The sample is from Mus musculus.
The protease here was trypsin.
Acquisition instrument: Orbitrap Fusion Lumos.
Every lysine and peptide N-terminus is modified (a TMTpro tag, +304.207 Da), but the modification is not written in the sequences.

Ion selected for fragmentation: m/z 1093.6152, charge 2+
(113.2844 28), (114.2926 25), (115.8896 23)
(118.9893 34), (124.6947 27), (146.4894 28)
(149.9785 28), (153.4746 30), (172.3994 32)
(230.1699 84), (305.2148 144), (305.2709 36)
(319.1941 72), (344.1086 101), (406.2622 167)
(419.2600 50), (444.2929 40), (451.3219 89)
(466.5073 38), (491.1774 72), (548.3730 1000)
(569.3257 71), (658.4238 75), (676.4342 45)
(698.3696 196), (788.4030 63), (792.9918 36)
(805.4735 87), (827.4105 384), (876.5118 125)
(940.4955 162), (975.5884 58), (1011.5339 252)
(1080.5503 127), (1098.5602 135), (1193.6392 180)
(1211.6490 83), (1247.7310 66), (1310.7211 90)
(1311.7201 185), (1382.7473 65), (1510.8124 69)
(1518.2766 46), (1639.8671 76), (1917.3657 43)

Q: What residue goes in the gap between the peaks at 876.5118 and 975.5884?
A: The spacing of 99.0766 matches valine (V), whose residue mass is 99.0684.

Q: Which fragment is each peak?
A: y1+ +K (451.3219), y2+ +P (548.3730), y3+ +Q (676.4342), y4+ +E (805.4735), y5+ +A (876.5118), y6+ +V (975.5884), b1+ +T (406.2622), b2+ +Y (569.3257), b3+ +E (698.3696), b4+ +E (827.4105), b5+ +I (940.4955), b6+ +A (1011.5339), b7+ +S (1098.5602), b8+ +L (1211.6490), b9+ +V (1310.7211), y3-H2O+ (658.4238), b7-H2O+ (1080.5503), b8-H2O+ (1193.6392), whole tag (305.2148)

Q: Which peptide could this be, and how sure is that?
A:
1. TYEEIASLVAEQPK	99%